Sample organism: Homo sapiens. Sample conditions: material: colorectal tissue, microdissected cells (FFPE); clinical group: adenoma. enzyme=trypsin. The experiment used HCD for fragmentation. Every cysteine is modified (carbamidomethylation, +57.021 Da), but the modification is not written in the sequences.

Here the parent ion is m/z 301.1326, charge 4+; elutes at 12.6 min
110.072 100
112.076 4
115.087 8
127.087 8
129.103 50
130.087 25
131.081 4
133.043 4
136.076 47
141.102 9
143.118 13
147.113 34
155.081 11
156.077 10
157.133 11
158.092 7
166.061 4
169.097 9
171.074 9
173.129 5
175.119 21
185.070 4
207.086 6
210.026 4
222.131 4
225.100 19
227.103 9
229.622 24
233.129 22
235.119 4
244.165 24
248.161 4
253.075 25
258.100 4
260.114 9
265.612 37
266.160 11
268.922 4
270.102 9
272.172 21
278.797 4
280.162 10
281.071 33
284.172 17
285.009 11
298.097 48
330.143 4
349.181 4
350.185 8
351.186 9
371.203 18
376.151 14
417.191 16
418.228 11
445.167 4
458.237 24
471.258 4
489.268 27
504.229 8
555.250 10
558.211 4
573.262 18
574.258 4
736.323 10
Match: ACHPYDSSHK
Match probability: 0.99
Mods: only the fixed ones
Elemental formula: C50H72N16O17S
Intensity explained: 45%
Backbone bonds with an ion: 7 of 9
Protein: NFX1-type zinc finger-containing protein 1 (ZNFX1, Q9P2E3)
Precursor neutral mass: 1200.501 Da
Interpreted peaks: 110.07 is imm. H; 129.10 is y1-H2O; 130.09 is y1-NH3; 133.04 is imm. C(cam); 136.08 is imm. Y; 147.11 is y1; 185.07 is b3^2; 229.62 is y4^2; 266.16 is y2-H2O; 284.17 is y2; 371.20 is y3; 376.15 is int(PYD); 417.19 is y7^2; 458.24 is y4; 555.25 is y5-H2O; 558.21 is int(CHPY); 573.26 is y5; 736.32 is y6